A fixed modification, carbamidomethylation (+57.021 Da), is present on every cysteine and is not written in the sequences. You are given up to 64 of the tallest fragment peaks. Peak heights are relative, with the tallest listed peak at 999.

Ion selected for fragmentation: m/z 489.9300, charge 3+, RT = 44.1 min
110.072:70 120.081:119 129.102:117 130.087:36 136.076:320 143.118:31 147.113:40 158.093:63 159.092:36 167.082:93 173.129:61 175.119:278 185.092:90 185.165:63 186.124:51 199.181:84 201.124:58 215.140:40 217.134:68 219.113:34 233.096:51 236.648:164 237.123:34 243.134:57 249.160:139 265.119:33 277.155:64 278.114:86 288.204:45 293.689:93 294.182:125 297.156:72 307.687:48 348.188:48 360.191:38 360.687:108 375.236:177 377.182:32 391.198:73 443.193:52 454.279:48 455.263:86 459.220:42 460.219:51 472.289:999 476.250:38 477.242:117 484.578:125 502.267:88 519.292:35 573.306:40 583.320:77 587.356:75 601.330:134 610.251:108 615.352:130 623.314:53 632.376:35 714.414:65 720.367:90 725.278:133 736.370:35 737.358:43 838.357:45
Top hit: IYNVTYLEPSLR (prob. 90%)
Formula: C68H106N16O20
Theoretical neutral mass: 1466.7769 Da
Intensity explained: 57%
From protein: Interleukin-4 receptor subunit alpha (IL4R, P24394)
Protein positions: 174-185
Residues whose order the peaks leave open: I1-Y2, V4-Y6
Peak identities: immonium Y (136.076); y1-17 (158.093); int. PS-18 (167.082); int. VT-28 (173.129); y1 (175.119); int. PS (185.092); int. VT (201.124); int. LE-28 (215.140); y4(2+) (236.648); int. TY-28 (237.123); int. LE (243.134); a2 (249.160); int. TY (265.119); b2 (277.155); int. YN (278.114); y2 (288.204); y3 (375.236); int. YNV (377.182); b3 (391.198); y4-18 (454.279); y4-17 (455.263); y4 (472.289); b5-18 (573.306); y5-18 (583.320); y5 (601.330); y6 (714.414); b6-18 (736.370); b6-17 (737.358)

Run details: The specimen is from Homo sapiens. Enzymatic digestion was performed using trypsin. Fragmented using HCD.